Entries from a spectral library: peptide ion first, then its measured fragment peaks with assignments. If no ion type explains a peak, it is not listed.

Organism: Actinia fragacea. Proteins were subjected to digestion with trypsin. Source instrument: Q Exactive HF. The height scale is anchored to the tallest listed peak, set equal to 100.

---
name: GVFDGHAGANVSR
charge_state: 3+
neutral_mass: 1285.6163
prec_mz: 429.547
moz: [110.071, 120.080, 129.102, 157.096, 167.092, 175.118, 195.087, 310.113, 406.210, 434.720, 457.181, 492.234, 565.767, 603.317, 674.354]
abundance: [31, 38, 100, 17, 7, 17, 9, 8, 12, 9, 8, 16, 15, 39, 51]
annotation: ["immonium H", "immonium F", "a2", "b2", "internal-GH-CO", "y1", "internal-GH", "internal-DGH", "y8^2+", "y9^2+", "internal-FDGH", "y10^2+", "y11^2+", "y6", "y7"]
Confidence in the match: 99%